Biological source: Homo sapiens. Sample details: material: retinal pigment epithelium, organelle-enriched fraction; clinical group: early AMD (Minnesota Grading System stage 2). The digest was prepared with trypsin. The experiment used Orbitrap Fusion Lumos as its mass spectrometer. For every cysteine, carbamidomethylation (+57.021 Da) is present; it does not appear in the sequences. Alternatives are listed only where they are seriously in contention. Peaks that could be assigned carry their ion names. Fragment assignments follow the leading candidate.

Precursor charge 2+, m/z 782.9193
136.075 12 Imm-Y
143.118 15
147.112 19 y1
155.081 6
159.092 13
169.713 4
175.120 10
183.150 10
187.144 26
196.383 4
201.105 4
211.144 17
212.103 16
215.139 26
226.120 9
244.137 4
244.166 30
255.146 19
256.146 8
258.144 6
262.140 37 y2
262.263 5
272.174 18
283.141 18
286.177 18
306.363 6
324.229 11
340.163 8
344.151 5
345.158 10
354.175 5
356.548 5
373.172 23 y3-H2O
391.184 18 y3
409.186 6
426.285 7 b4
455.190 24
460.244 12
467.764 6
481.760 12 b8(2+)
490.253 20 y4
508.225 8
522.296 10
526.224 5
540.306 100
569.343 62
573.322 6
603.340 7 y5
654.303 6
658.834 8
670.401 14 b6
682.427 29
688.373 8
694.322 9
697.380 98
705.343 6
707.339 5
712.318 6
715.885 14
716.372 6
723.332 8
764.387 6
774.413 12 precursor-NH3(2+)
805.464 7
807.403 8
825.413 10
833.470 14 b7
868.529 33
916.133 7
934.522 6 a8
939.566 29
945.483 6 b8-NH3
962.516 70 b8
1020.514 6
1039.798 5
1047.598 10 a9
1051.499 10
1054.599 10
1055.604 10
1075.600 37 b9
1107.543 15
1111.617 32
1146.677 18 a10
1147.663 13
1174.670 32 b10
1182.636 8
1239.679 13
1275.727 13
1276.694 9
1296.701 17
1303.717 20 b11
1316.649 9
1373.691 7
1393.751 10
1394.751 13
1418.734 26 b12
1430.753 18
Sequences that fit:
1) RVIGPFYEIVEDK, probability 99%
Mods: none; Monoisotopic mass: 1563.8297 Da; Mass error: -3.6 ppm; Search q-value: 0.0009; Protein match: Acyl-CoA-binding domain-containing protein 5 (ACBD5, Q5T8D3); Position in protein: 139-151; Cleavage: one end was not made by the enzyme